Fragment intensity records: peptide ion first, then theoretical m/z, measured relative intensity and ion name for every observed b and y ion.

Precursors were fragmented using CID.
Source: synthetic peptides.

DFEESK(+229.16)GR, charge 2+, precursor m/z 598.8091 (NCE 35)
338.719|10 "y4^2+"
403.240|15 "y5^2+"
467.761|2 "y6^2+"
521.188|2 "b4"
541.296|100 "y7^2+"
676.430|1 "y4"
805.473|1 "y5"
1022.499|2 "b7"

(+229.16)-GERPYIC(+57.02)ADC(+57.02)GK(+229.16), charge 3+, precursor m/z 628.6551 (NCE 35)
287.192|4 "b1"
335.198|1 "b4^2+"
376.276|6 "y1"
416.234|7 "b2"
416.729|3 "b5^2+"
433.297|12 "y2"
473.271|2 "b6^2+"
553.287|7 "b7^2+"
572.335|3 "b3"
588.805|4 "b8^2+"
593.328|57 "y3"
608.289|9 "y8^2+"
646.319|100 "b9^2+"
708.355|12 "y4"
726.334|3 "b10^2+"
734.866|6 "y10^2+"
754.845|2 "b11^2+"
779.392|10 "y5"
799.387|2 "y11^2+"
832.451|1 "b5"
939.423|9 "y6"
945.536|2 "b6"
1052.507|2 "y7"
1291.630|3 "b9"
1312.623|2 "y9"

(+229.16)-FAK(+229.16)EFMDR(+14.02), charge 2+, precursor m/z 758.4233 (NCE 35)
304.162|2 "y2"
377.239|6 "b1"
435.202|1 "y3"
448.276|5 "b2"
467.792|4 "b4^2+"
534.789|3 "y6^2+"
541.326|7 "b5^2+"
570.308|5 "y7^2+"
582.270|16 "y4"
606.846|10 "b6^2+"
664.360|100 "b7^2+"
711.313|6 "y5"
805.534|7 "b3"
934.576|20 "b4"
1068.571|4 "y6"
1081.645|3 "b5"
1139.608|8 "y7"
1212.685|3 "b6"
1327.712|72 "b7"

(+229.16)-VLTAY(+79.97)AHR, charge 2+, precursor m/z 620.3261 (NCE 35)
175.119|12 "y1"
312.178|10 "y2"
313.626|3 "y4^2+"
329.239|87 "b1"
383.215|13 "y3"
399.668|25 "y6^2+"
442.323|66 "b2"
456.210|6 "y7^2+"
533.270|27 "b7^2+"
543.370|36 "b3"
614.407|15 "b4"
626.245|4 "y4"
697.282|19 "y5"
798.329|71 "y6"
857.437|14 "b5"
911.414|100 "y7"
928.474|30 "b6"
1065.533|90 "b7"

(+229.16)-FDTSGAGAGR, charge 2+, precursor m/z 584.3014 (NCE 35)
175.119|4 "y1"
232.140|2 "y2"
244.632|2 "y6^2+"
288.148|2 "y7^2+"
303.178|2 "y3"
360.199|8 "y4"
377.239|11 "b1"
396.186|1 "y9^2+"
431.236|4 "y5"
488.258|8 "y6"
492.266|96 "b2"
575.290|79 "y7"
593.313|5 "b3"
676.337|100 "y8"
680.345|10 "b4"
737.367|12 "b5"
791.364|23 "y9"
808.404|18 "b6"
865.425|16 "b7"
936.462|21 "b8"
993.484|15 "b9"

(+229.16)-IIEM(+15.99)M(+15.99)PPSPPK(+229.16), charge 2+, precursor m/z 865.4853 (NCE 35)
343.254|14 "b1"
376.276|29 "y1"
456.338|14 "b2"
570.381|100 "y3"
585.381|29 "b3"
732.416|29 "b4"
754.466|14 "y5"
879.452|43 "b5"
1160.589|57 "b8"

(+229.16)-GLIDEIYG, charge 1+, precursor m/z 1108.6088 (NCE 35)
400.276|9 "b2"
513.360|12 "b3"
628.387|79 "b4"
757.429|100 "b5"
870.513|99 "b6"
1033.577|59 "b7"

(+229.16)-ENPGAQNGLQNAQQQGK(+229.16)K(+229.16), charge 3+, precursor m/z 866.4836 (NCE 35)
359.213|17 "b1"
376.276|12 "y1"
395.781|6 "y3^2+"
459.810|5 "y4^2+"
473.256|41 "b2"
523.840|10 "y5^2+"
570.308|6 "b3"
587.869|10 "y6^2+"
623.388|14 "y7^2+"
627.330|14 "b4"
680.409|22 "y8^2+"
698.367|22 "b5"
733.534|5 "y2"
744.438|20 "y9^2+"
790.555|33 "y3"
800.980|8 "y10^2+"
826.426|20 "b6"
829.491|22 "y11^2+"
886.513|11 "y12^2+"
918.614|19 "y4"
940.469|16 "b7"
950.542|13 "y13^2+"
986.060|9 "y14^2+"
997.490|16 "b8"
1014.571|12 "y15^2+"
1046.672|19 "y5"
1063.098|100 "y16^2+"
1110.574|24 "b9"
1111.588|44 "b17^2+"
1120.119|20 "y17^2+"
1174.731|13 "y6"
1238.633|12 "b10"
1245.768|11 "y7"
1352.676|6 "b11"
1359.811|11 "y8"
1423.713|6 "b12"
1487.870|4 "y9"
1551.771|4 "b13"
1657.975|2 "y11"
1679.830|3 "b14"

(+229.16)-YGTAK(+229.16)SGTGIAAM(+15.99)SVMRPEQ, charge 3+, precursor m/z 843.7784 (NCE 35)
373.172|13 "y3"
393.234|4 "b1"
450.255|2 "b2"
490.302|11 "b5^2+"
529.273|7 "y4"
533.818|10 "b6^2+"
551.303|3 "b3"
562.329|8 "b7^2+"
612.853|12 "b8^2+"
622.340|2 "b4"
641.364|38 "b9^2+"
660.313|15 "y5"
697.906|100 "b10^2+"
703.842|1 "y13^2+"
733.424|84 "b11^2+"
759.382|12 "y6"
768.943|61 "b12^2+"
775.869|2 "y15^2+"
846.414|3 "y7"
885.977|11 "b14^2+"
935.511|19 "b15^2+"
954.498|2 "y16^2+"
979.598|2 "b5"
990.016|3 "y17^2+"
993.449|7 "y8"
1001.031|26 "b16^2+"
1040.540|4 "y18^2+"
1064.486|16 "y9"
1066.630|6 "b6"
1069.051|9 "y19^2+"
1079.082|21 "b17^2+"
1135.523|16 "y10"
1192.129|3 "b19^2+"
1248.608|1 "y11"
1305.629|3 "y12"
1394.804|2 "b10"
1463.698|2 "y14"
1465.842|2 "b11"
1536.879|1 "b12"
1550.730|1 "y15"

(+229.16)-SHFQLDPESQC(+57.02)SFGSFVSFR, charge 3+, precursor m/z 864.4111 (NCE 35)
301.168|2 "b3^2+"
317.202|1 "b1"
322.187|3 "y2"
365.198|11 "b4^2+"
409.219|17 "y3"
421.740|5 "b5^2+"
454.261|7 "b2"
473.743|2 "y8^2+"
479.253|37 "b6^2+"
508.288|9 "y4"
527.780|3 "b7^2+"
592.301|13 "b8^2+"
597.274|3 "y10^2+"
601.330|9 "b3"
635.817|8 "b9^2+"
655.356|13 "y5"
661.303|3 "y11^2+"
699.846|11 "b10^2+"
704.819|4 "y12^2+"
729.388|11 "b4"
742.388|12 "y6"
769.341|12 "y13^2+"
779.862|15 "b11^2+"
799.410|45 "y7"
817.867|100 "y14^2+"
823.378|34 "b12^2+"
842.472|71 "b5"
875.380|3 "y15^2+"
896.912|8 "b13^2+"
925.422|14 "b14^2+"
931.923|2 "y16^2+"
946.478|22 "y8"
957.499|97 "b6"
968.938|8 "b15^2+"
995.952|2 "y17^2+"
1033.510|44 "y9"
1042.473|12 "b16^2+"
1054.552|2 "b7"
1069.486|4 "y18^2+"
1092.007|49 "b17^2+"
1135.523|9 "b18^2+"
1138.016|2 "y19^2+"
1183.594|9 "b8"
1193.541|27 "y10"
1209.057|5 "b19^2+"
1270.627|3 "b9"
1321.599|8 "y11"
1398.685|3 "b10"
1408.631|8 "y12"
1634.727|8 "y14"
1749.754|2 "y15"

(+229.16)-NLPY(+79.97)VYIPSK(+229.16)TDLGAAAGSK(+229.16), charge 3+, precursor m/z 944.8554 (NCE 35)
344.213|17 "b1"
376.276|6 "y1"
457.297|35 "b2"
463.308|2 "y2"
520.329|7 "y3"
560.314|1 "y10^2+"
591.366|7 "y4"
662.403|9 "y5"
733.441|5 "y6"
738.943|3 "y11^2+"
782.459|2 "y12^2+"
790.462|12 "y7"
797.380|2 "b4"
830.985|100 "y13^2+"
857.473|3 "b10^2+"
887.527|15 "y14^2+"
896.448|11 "b5"
903.546|34 "y8"
907.997|3 "b11^2+"
965.510|27 "b12^2+"
969.059|7 "y15^2+"
1018.573|8 "y9"
1022.052|7 "b13^2+"
1050.563|3 "b14^2+"
1059.511|8 "b6"
1086.081|4 "b15^2+"
1119.621|6 "y10"
1121.600|8 "b16^2+"
1140.108|24 "y17^2+"
1157.118|5 "b17^2+"
1172.595|24 "b7"
1188.634|61 "y18^2+"
1245.177|11 "y19^2+"
1660.963|12 "y13"

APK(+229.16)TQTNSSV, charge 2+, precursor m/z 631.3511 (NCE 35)
205.118|4 "y2"
292.150|10 "y3"
378.234|8 "b5^2+"
406.193|8 "y4"
428.758|6 "b6^2+"
485.780|60 "b7^2+"
507.241|52 "y5"
526.355|100 "b3"
529.296|58 "b8^2+"
547.306|33 "y8^2+"
572.812|98 "b9^2+"
595.833|65 "y9^2+"
736.347|37 "y7"
755.461|88 "b5"
856.509|60 "b6"
970.552|17 "b7"
1057.584|4 "b8"
1093.605|8 "y8"

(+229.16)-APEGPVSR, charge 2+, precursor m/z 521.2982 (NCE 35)
175.119|11 "y1"
229.640|4 "y4^2+"
262.151|2 "y2"
301.207|59 "b1"
361.219|1 "y3"
371.198|3 "y7^2+"
398.260|5 "b2"
458.272|4 "y4"
515.294|63 "y5"
527.303|35 "b3"
584.324|29 "b4"
644.336|3 "y6"
681.377|3 "b5"
741.389|100 "y7"
780.445|28 "b6"
867.477|16 "b7"